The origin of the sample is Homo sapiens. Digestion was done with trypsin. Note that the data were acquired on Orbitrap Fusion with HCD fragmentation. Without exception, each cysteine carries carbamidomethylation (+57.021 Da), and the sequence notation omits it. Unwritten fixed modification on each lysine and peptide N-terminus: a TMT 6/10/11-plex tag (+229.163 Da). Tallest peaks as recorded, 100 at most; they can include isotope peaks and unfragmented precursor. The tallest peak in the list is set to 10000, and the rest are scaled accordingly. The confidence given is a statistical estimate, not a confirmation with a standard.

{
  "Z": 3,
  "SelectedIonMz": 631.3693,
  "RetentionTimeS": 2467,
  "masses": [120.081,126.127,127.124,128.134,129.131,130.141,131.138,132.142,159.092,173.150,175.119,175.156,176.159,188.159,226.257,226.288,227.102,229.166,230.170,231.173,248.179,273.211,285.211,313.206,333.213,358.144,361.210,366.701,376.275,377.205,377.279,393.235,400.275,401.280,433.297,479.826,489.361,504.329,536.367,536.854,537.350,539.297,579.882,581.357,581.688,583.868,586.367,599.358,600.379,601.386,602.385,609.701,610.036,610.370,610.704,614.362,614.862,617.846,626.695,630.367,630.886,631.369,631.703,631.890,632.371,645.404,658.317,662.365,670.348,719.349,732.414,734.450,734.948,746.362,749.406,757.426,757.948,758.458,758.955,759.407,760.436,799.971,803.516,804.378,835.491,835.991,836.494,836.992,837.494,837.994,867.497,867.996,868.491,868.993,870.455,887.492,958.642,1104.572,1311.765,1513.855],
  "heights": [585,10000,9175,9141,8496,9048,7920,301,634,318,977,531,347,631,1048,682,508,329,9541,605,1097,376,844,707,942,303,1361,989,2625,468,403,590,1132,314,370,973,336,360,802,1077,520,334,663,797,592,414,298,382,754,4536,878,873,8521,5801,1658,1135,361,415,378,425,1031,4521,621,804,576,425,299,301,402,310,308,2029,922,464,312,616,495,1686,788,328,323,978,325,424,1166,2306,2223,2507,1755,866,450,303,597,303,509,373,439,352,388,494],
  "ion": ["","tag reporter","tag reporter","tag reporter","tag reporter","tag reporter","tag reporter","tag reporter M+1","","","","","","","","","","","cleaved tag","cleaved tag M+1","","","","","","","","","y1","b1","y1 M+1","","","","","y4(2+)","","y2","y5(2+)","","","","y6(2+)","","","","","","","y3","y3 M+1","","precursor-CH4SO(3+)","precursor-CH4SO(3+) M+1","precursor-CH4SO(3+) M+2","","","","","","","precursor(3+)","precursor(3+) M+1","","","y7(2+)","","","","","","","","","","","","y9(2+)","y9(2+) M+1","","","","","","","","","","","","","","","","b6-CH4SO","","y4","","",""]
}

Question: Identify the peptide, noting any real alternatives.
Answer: M(ox)PEMSIKPQK
Est. probability: 0.95

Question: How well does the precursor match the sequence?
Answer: Theoretical m/z = 631.3699, thus error = -1.0 ppm.

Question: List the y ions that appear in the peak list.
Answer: y1, y2, y3, y4, y5, y6, y7 and y9.

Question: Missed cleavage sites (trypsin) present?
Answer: The peptide contains none.